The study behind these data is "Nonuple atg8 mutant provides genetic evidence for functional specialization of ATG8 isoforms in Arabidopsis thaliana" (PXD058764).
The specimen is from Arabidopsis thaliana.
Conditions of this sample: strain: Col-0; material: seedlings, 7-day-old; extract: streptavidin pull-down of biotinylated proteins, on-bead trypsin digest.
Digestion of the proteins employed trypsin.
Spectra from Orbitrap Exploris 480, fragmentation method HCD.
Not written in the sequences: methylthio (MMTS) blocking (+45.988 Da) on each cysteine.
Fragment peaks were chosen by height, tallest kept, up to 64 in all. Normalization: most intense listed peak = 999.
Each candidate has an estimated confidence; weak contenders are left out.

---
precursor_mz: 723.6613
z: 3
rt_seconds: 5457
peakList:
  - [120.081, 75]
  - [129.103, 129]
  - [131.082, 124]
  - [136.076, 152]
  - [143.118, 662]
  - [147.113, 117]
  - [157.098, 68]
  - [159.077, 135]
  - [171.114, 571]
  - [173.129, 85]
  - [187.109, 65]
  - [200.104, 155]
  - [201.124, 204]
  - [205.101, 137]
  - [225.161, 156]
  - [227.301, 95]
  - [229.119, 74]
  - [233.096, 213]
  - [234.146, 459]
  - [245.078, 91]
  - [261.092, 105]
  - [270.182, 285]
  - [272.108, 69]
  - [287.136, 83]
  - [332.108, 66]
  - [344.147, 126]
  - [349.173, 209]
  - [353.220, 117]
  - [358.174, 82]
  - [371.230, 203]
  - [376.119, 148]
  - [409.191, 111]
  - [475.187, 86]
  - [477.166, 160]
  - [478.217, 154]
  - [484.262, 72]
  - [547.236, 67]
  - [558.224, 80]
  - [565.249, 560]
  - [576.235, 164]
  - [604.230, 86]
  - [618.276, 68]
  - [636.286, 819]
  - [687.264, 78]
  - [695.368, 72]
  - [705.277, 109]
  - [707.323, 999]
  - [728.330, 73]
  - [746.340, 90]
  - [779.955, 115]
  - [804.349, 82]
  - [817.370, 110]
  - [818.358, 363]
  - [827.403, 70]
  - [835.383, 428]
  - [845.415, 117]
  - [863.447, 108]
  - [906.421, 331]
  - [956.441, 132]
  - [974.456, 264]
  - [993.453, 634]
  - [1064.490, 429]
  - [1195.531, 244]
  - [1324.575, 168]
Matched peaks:
* 147.113 = y(1)+
* 234.146 = y(2)+
* 349.173 = y(3)+
* 478.217 = y(4)+
* 565.249 = y(5)+
* 636.286 = y(6)+
* 707.323 = y(7)+
* 835.383 = y(8)+
* 906.421 = y(9)+
* 993.453 = y(10)+
* 1064.490 = y(11)+
* 1195.531 = y(12)+
* 1324.575 = y(13)+
* 171.114 = b(2)+
* 270.182 = b(3)+
* 371.230 = b(4)+
* 746.340 = b(7)+
* 845.415 = b(8)+
* 974.456 = b(9)+
* 129.103 = y(1)-H2O+
* 547.236 = y(5)-H2O+
* 618.276 = y(6)-H2O+
* 817.370 = y(8)-H2O+
* 818.358 = y(8)-NH3+
* 409.191 = y(8)-H2O++
* 353.220 = b(4)-H2O+
* 484.262 = b(5)-H2O+
* 728.330 = b(7)-H2O+
* 827.403 = b(8)-H2O+
* 956.441 = b(9)-H2O+
* 143.118 = a(2)+
* 131.082 = internal AS-CO
* 159.077 = internal AS
* 173.129 = internal VT-CO
* 200.104 = internal AQ
* 201.124 = internal VT
* 205.101 = internal TM-CO
* 229.119 = internal VE
* 233.096 = internal TM
* 245.078 = internal ED
* 261.092 = internal ME
* 287.136 = internal SAQ
* 332.108 = internal SED
* 344.147 = internal EDV
* 358.174 = internal ASAQ
* 376.119 = internal MED
* 475.187 = internal MEDV
* 477.166 = internal TMED
Candidates:
1. GLVTMEDVEMASAQAASEDSK (99%)
Elemental formula: C87H145N23O37S2; Bond coverage: 17 of 20; Measured neutral mass: 2167.962 Da